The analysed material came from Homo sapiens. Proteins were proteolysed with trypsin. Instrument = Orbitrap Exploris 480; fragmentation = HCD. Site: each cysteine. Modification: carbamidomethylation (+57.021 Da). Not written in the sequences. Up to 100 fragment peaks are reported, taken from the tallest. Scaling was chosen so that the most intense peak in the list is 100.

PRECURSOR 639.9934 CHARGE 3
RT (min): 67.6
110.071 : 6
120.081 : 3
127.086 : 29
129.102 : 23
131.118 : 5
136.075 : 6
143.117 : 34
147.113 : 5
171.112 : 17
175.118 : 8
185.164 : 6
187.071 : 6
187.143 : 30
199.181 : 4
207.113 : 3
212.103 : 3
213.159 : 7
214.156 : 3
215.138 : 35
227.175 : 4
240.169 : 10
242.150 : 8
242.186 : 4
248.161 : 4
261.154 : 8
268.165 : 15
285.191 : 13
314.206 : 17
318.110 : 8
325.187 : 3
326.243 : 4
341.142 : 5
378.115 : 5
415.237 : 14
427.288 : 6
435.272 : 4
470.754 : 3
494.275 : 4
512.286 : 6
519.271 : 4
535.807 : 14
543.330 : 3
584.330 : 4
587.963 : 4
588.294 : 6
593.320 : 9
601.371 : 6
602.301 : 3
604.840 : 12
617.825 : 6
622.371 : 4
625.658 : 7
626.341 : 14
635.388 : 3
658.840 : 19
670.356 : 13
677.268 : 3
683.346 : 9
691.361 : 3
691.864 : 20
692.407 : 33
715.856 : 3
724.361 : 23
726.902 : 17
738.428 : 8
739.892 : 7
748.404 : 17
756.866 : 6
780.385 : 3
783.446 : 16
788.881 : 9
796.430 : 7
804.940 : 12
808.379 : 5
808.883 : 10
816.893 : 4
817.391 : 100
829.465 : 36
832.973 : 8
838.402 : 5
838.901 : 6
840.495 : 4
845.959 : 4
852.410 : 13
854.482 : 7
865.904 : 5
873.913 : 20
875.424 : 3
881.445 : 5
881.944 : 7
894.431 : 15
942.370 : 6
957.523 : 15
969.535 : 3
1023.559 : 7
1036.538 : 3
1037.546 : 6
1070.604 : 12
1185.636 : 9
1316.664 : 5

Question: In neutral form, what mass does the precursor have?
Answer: Neutral mass: 1916.958 Da; formula: (m/z − 1.00728) × 3.

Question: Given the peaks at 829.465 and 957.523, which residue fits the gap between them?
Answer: With a residue mass of 128.059, glutamine (Q) matches the gap of 128.058.

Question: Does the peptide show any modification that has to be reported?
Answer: Yes, the peptide is modified: carbamylation on K2.

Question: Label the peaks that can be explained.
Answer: imm. H = 110.071; imm. F = 120.081; y1 = 175.118; b2-NH3 = 268.165; b2 = 285.191; GEM internal = 318.110; b3-NH3 = 325.187; MMD internal = 378.115; y7(2+) = 415.237; y3 = 435.272; y8-NH3(2+) = 470.754; y9(2+) = 535.807; y10(2+) = 593.320; y15(3+) = 602.301; y5 = 635.388; y11(2+) = 658.840; y6 = 692.407; y12(2+) = 724.361; y13(2+) = 788.881; y14-H2O(2+) = 808.379; y14-NH3(2+) = 808.883; y14(2+) = 817.391; y7 = 829.465; y15-NH3(2+) = 894.431; y8 = 957.523; y9 = 1070.604; y10 = 1185.636; y11 = 1316.664

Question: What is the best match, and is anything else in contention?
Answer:
- LK[+43.0058]GEMMDLQHGSLFLR - probable, 85%
- anything else - unlikely, 15%